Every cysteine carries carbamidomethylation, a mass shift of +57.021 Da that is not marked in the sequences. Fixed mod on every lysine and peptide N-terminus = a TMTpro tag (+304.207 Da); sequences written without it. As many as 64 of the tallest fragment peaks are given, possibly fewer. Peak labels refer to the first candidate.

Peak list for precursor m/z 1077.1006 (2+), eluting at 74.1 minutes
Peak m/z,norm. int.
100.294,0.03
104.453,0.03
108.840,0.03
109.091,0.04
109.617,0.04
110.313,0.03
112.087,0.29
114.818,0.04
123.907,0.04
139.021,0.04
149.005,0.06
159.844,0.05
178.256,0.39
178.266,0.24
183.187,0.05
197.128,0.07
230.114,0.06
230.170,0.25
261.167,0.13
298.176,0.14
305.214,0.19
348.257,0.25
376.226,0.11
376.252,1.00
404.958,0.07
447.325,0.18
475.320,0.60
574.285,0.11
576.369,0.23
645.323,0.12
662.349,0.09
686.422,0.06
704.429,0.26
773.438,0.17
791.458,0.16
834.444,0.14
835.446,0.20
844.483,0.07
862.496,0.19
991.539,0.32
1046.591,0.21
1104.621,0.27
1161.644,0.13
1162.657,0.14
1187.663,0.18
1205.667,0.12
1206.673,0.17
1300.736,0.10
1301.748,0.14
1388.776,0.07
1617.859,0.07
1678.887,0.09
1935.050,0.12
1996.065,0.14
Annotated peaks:
1162.657  y10+
1678.887  y15+
376.252  b1+
475.320  b2+
576.369  b3+
704.429  b4+
791.458  b5+
862.496  b6+
991.539  b7+
1104.621  b8+
1205.667  b9+
686.422  b4-H2O+
844.483  b6-H2O+
1187.663  b9-H2O+
1300.736  b10-H2O+
348.257  a1+
447.325  a2+
230.114  int TQ
112.087  imm(R-NH3)
305.214  tag ion
1206.673  b9+ isotope
1301.748  b10-H2O+ isotope
Best match: AVTQSAEITIP(ox)VTFEAR
Estimated confidence: 0.35
Other candidates: something unlisted (0.65)
Precursor neutral mass: 2152.187 Da

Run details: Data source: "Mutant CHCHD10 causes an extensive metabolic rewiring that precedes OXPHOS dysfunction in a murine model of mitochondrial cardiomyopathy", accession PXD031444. The biological source of the sample is Mus musculus. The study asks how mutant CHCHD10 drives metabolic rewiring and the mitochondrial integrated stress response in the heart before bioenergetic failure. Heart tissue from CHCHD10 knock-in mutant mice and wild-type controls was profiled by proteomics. Protein cleavage by trypsin. The peptide ions were fragmented by HCD; the mass spectrometer was Orbitrap Fusion Lumos.